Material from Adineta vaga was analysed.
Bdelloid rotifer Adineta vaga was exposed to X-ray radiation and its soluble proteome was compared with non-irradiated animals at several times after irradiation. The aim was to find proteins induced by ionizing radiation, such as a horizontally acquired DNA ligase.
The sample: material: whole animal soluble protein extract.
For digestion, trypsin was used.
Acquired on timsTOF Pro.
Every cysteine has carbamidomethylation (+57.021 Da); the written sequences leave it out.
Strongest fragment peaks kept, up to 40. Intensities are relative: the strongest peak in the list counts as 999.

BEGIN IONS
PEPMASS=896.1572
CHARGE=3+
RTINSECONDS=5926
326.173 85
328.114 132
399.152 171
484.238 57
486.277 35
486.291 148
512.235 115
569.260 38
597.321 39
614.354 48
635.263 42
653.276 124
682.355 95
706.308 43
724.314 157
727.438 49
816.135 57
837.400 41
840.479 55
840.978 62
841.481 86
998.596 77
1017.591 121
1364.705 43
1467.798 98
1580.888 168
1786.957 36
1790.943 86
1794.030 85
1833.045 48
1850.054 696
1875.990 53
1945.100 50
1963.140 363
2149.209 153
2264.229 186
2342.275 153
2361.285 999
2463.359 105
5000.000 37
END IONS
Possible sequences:
1. [-17.0265]-QLTPDDALGIVLFNHAATVLQPIEK - 0.99
Monoisotopic mass: 2685.4378 Da
Mass error: +4.5 ppm
Backbone bonds with an ion: 13 of 24
Observed mass: 2685.450 Da
Order not fixed by the main ion series: Q1-T3, G9-I10, F13-A16, A17-V19, P22-K25
Peak annotations:
* 326.173 = b3
* 328.114 = int. PDD
* 399.152 = int. PDDA
* 486.291 = y4
* 512.235 = int. PDDAL
* 569.260 = int. PDDALG
* 597.321 = y5-NH3
* 614.354 = y5
* 635.263 = b6-H2O
* 653.276 = b6
* 706.308 = b7-H2O
* 724.314 = b7
* 727.438 = y6
* 837.400 = b8
* 840.479 = y15++
* 840.978 = y15++ iso1
* 841.481 = y15++ iso2
* 998.596 = y9
* 1017.591 = y19++
* 1467.798 = y13
* 1580.888 = y14
* 1833.045 = y17-NH3
* 1850.054 = y17
* 1963.140 = y18
* 2149.209 = y20
* 2264.229 = y21
* 2361.285 = y22